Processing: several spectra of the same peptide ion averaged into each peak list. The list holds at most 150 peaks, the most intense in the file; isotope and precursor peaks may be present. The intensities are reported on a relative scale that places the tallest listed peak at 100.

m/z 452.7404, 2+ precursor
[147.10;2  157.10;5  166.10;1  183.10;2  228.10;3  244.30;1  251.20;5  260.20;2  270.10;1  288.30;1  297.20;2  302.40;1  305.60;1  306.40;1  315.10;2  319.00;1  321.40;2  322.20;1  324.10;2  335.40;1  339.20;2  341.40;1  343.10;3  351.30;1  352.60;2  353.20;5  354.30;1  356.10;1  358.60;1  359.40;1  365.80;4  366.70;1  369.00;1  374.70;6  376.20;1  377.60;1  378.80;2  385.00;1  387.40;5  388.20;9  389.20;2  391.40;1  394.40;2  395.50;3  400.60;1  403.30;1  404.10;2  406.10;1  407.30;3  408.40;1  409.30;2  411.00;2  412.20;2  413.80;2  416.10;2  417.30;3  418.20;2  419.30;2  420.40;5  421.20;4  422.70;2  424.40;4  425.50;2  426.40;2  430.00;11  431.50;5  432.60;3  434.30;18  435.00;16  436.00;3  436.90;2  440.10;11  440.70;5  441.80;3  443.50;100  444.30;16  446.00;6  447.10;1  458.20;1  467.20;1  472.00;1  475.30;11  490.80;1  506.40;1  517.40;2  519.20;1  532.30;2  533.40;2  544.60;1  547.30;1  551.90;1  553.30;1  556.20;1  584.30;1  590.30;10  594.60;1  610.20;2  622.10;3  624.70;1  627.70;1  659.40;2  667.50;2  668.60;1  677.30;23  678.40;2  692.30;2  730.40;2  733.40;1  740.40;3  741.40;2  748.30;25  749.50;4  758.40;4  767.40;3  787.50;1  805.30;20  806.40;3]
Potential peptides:
- VGASDSQLK, 99%
Modified residues: none
Elemental formula: C37H65N11O15
Monoisotopic mass: 903.4662 Da
Matched intensity: 50%
Source protein: DNA mismatch repair protein msh2 (msh2, O74773)
Fragment annotation:
157.10	b2
228.10	b3
315.10	b4
374.70	y7 2+
388.20	y3
389.20	y3 M+1
412.20	b5-H2O
430.00	b5
443.50	parent-H2O 2+
475.30	y4
590.30	y5
677.30	y6
678.40	y6 M+1
740.40	b8-H2O
741.40	b8-H2O M+1
748.30	y7
758.40	b8
805.30	y8
806.40	y8 M+1

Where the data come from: The sample was prepared from Schizosaccharomyces pombe. Peptide fragmentation: CID. Fragment tolerance: 0.5 m/z.